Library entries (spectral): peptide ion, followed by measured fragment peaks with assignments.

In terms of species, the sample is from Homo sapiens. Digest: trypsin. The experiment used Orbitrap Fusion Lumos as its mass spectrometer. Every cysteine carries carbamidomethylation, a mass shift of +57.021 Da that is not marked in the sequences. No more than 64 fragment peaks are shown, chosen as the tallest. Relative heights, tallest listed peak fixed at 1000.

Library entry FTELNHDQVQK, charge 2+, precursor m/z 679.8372
120.080   646 (F immonium)
126.066   102
129.102   1000 (y1-18)
130.086   441 (y1-17)
147.112   564 (y1)
148.559   132
175.120   136
176.107   494
211.676   148
215.138   166
221.128   787 (a2)
228.134   160 (internal LN)
231.112   764 (b2-18)
240.134   253
249.123   539 (b2)
257.160   552 (y2-18)
258.145   683 (y2-17)
275.171   444 (y2)
338.181   583
360.156   584 (b3-18)
374.241   292 (y3)
378.166   351 (b3)
414.289   146
480.221   274 (internal LNHD)
485.270   216 (y4-17)
502.297   322 (y4)
507.279   163
546.771   199 (y9-18^2)
555.783   347 (y9^2)
585.688   169
606.306   496 (y10^2)
608.288   193
617.326   498 (y5)
670.356   281
670.850   631
671.333   611
737.336   292
754.382   584 (y6)
857.379   413 (b7)
868.427   859 (y7)
879.388   207
935.404   270
964.467   229
965.460   272
981.509   708 (y8)
985.436   809 (b8)
1066.483   302
1084.504   869 (b9)
1093.550   291
1110.550   465 (y9)
1131.533   397
1134.565   174
1196.516   204
1212.570   442 (b10)
1213.556   294
ID confidence: 99%

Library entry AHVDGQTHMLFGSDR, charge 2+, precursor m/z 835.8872
138.500   28
166.061   81
175.119   582 (y1)
181.108   167 (a2)
192.076   213
206.555   36
209.103   1000 (b2)
213.161   44
233.858   36
237.135   69 (internal HV)
270.179   42
273.120   74 (y2-17)
308.171   301 (b3)
338.156   46
352.160   56 (internal HVD)
386.206   52
405.250   69
412.607   38
416.251   131
423.198   137 (b4)
433.242   42
434.201   138 (y4)
475.215   41
497.242   42
581.271   184 (y5)
589.375   53
606.296   59
608.279   85 (b6)
624.798   50 (y11^2)
625.309   44
682.309   77 (y12^2)
694.353   168 (y6)
700.324   41
731.845   121 (y13^2)
732.343   138 (y13^2 iso1)
783.369   40
800.385   124 (y14^2)
817.434   103
818.425   207
819.412   52
825.396   212 (y7)
826.904   59
829.380   40
945.439   50 (y8-17)
962.457   257 (y8)
1063.508   252 (y9)
1090.529   62 (b10)
1189.482   75
1191.561   87 (y10)
1248.585   459 (y11)
1346.598   72 (y12-17)
1363.616   575 (y12)
1462.683   443 (y13)
ID confidence: 99%